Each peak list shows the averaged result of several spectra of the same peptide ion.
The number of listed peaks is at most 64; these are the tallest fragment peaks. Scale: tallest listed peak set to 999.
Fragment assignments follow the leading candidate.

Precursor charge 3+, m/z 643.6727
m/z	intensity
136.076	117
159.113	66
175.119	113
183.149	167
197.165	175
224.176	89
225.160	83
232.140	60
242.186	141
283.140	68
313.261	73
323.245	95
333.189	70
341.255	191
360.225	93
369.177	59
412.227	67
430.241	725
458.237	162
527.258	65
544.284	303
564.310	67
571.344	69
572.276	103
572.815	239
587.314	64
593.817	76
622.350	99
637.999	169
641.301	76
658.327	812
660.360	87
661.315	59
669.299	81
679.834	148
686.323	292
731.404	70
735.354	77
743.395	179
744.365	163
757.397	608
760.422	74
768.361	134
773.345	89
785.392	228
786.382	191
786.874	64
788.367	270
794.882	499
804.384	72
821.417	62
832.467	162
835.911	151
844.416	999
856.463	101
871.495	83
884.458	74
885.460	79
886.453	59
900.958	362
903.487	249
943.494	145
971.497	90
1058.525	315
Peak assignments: {"y1": 175.119, "b2-H2O": 224.176, "b2-NH3": 225.160, "y2": 232.140, "b2": 242.186, "a3": 313.261, "b3-H2O": 323.245, "y3": 333.189, "b3": 341.255, "y4-H2O": 412.227, "y4": 430.241, "y5-NH3": 527.258, "y5": 544.284, "b5": 571.344, "y11 2+": 593.817, "prec-NH3 3+": 637.999, "y6-NH3": 641.301, "y6": 658.327, "y13 2+": 679.834, "y14-H2O 2+": 735.354, "b7": 743.395, "y14 2+": 744.365, "y7": 757.397, "y15 2+": 794.882, "y16-NH3 2+": 835.911, "y16 2+": 844.416, "y8": 856.463, "b8": 871.495, "y17 2+": 900.958, "y9": 943.494, "y10": 1058.525}
Top hit: KIVTEGDKS(fo)SVVNNPTGR (moderate, 65%) or KIVTEGDKSS(fo)VVNNPTGR (very low, 30%)
Source protein: Stationary-phase-induced ribosome-associated protein (sra, P68191)
Residues: 22-39
Protein's organism: Escherichia coli

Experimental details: The sample is from Escherichia coli. Spectra were acquired by HCD fragmentation.